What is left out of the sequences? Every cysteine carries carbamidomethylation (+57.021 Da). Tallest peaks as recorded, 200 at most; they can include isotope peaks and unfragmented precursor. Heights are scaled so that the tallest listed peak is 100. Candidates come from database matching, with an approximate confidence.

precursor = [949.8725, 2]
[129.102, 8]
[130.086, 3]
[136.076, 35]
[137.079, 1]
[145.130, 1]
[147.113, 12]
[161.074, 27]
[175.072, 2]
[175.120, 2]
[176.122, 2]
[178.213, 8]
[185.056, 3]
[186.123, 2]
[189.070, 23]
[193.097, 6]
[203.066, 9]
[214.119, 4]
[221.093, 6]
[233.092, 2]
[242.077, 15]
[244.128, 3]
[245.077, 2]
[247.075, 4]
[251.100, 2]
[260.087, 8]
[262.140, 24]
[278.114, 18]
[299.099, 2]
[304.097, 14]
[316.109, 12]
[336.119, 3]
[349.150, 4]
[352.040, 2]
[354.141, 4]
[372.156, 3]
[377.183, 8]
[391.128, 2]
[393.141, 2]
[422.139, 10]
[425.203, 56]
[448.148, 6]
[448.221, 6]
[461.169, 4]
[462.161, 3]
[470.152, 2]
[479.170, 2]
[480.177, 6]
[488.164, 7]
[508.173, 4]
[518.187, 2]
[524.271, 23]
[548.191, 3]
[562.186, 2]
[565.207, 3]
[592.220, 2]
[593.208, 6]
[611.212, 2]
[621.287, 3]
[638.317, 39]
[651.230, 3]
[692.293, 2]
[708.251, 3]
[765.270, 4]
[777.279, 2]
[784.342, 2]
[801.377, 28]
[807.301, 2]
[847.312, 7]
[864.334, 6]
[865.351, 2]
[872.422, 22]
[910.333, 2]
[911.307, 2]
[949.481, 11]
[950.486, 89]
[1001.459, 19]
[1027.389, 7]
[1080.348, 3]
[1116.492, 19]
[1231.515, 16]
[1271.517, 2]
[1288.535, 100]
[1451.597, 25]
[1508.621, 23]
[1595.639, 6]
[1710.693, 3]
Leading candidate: GMDSGYGDDEAYNVYDK (0.99)
Formula: C80H111N19O33S
Calculated mass: 1897.7312 Da
Matched intensity: 74%
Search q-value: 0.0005
Order not shown by the fragments: G1-M2
Identified fragments: y(1)-H2O 129.102 | y(1)-NH3 130.086 | Y immonium 136.076 | Y immonium 13C 137.079 | y(1) 147.113 | a(2) 161.074 | internal DS-CO 175.072 | internal DS-H2O 185.056 | internal NV-CO 186.123 | b(2) 189.070 | internal GY-CO 193.097 | internal DS 203.066 | internal NV 214.119 | internal GY 221.093 | internal DSG-H2O 242.077 | y(2)-H2O 244.128 | internal DE 245.077 | internal MD 247.075 | internal DSG 260.087 | y(2) 262.140 | internal YN 278.114 | b(3) 304.097 | internal YGD 336.119 | internal AYN 349.150 | internal YNV 377.183 | b(4) 391.128 | internal GYGD 393.141 | y(3) 425.203 | b(5) 448.148 | internal AYNV 448.221 | y(4) 524.271 | b(6)-H2O 593.208 | b(6) 611.212 | y(5)-NH3 621.287 | y(5) 638.317 | y(6)-NH3 784.342 | y(6) 801.377 | y(7) 872.422 | y(8) 1001.459 | b(11)-H2O 1080.348 | y(9) 1116.492 | y(10) 1231.515 | y(11)-NH3 1271.517 | y(11) 1288.535 | y(12) 1451.597 | y(13) 1508.621 | y(14) 1595.639 | y(15) 1710.693

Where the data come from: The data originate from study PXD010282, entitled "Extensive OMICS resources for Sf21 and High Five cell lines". Organisms in this study: Spodoptera frugiperda and Trichoplusia ni. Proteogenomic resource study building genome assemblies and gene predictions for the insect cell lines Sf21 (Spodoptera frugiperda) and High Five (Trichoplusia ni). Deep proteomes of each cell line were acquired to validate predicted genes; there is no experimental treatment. Recorded for this sample: strain: High Five; material: cells; extract: tryptic peptides, high pH reversed-phase prefractionated; method: MaxQuant Andromeda peak list, HCD FTMS. The peptides result from digestion with trypsin. Charge deconvolution was applied to those fragments whose charge was readable.